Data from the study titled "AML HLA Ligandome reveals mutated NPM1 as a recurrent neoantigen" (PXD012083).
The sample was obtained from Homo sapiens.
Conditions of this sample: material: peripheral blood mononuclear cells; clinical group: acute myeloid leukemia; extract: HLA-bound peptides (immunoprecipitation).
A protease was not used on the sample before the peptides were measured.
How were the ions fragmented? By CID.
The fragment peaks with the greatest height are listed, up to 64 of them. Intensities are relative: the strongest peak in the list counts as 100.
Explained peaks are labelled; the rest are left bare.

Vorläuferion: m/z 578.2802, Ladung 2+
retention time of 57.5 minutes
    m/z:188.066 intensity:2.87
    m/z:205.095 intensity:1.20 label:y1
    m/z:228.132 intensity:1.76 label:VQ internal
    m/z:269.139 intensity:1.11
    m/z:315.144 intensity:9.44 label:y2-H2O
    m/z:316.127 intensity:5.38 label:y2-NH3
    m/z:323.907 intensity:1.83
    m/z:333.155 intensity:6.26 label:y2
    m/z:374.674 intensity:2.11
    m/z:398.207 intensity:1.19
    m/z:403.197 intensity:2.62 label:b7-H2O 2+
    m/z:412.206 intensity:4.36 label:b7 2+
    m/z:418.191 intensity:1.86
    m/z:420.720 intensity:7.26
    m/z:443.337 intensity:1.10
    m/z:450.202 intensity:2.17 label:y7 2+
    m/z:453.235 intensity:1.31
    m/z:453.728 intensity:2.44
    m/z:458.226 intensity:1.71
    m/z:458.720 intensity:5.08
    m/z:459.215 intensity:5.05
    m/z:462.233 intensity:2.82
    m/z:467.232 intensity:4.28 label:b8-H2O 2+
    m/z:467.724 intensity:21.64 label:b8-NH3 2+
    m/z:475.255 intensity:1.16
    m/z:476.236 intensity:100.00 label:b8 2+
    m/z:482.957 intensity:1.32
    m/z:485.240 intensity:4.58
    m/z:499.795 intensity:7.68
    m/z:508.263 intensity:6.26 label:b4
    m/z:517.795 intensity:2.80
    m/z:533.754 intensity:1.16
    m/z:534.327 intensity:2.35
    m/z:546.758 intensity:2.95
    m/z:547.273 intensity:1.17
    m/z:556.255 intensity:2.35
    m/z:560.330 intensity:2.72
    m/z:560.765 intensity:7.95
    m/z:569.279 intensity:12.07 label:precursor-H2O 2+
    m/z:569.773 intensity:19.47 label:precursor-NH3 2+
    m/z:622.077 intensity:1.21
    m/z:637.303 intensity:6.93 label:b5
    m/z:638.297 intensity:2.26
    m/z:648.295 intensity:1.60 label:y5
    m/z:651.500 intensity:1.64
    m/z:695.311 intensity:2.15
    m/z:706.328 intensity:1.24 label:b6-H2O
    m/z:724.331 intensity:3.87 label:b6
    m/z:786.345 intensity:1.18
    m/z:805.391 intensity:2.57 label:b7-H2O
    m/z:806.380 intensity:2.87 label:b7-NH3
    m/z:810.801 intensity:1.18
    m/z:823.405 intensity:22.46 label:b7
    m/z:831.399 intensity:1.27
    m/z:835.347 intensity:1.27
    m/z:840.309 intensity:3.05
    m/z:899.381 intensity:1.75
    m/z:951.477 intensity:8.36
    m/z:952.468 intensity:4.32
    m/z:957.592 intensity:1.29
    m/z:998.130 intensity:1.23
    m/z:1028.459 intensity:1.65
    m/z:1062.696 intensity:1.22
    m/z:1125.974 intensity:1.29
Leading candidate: KQNHESVQW (confidence 0.99)
Modified residues: none; Intensity explained: 68%; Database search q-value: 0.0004; Protein match: ATP-dependent RNA helicase DHX15 (DHX15, O43143); Species: Homo sapiens; Measured neutral mass: 1154.546 Da; Order not fixed by the main ion series: K1-Q2, N3-H4